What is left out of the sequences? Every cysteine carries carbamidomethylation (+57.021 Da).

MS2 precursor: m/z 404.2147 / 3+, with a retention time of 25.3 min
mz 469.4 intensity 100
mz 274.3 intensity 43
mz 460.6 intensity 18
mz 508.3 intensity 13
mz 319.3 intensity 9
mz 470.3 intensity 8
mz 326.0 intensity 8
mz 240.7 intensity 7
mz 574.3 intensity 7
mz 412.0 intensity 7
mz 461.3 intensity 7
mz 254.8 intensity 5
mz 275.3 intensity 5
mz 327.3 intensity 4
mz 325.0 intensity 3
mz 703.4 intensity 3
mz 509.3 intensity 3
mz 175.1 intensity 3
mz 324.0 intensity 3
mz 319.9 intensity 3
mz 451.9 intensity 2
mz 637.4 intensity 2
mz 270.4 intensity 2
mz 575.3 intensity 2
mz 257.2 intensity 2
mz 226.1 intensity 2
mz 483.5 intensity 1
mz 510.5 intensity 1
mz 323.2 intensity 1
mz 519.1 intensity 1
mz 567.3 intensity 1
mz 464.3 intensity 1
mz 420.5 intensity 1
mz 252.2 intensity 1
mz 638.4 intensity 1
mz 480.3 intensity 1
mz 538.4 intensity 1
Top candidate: RLTHENADVR (confidence 0.99)
PTMs: none | Formula: C49H83N19O17 | Theoretical neutral mass: 1209.6214 Da | Precursor mass error: +0.7 ppm | Matched intensity: 74% | Bond coverage: 4 of 9 | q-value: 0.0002 | From protein: Proline iminopeptidase (B9G79_02100, A0A1Z3N4P4) | Protein positions: 181-190 | Precursor neutral mass: 1209.622 Da
Fragment annotation:
m/z 175.1: y1
m/z 274.3: y2
m/z 574.3: y5
m/z 703.4: y6
m/z 508.3: b4
m/z 254.8: b4(2+)
m/z 637.4: b5
m/z 319.3: b5(2+)
m/z 469.4: b8(2+)
m/z 460.6: b8-H2O(2+) or b8-NH3(2+)
m/z 509.3: b4 iso1
m/z 575.3: y5 iso1
m/z 638.4: b5 iso1

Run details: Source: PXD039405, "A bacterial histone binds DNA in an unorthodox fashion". Recorded for this sample: organism: Bdellovibrio bacteriovorus; material: cells; extract: sucrose gradient top fraction (soluble cytosolic proteins); method: LTQ Orbitrap Velos, CID, 120 min stepped gradient. Protein digestion was performed with trypsin. MS/MS fragmentation: CID. MS2 resolution: low (0.5 m/z tolerance).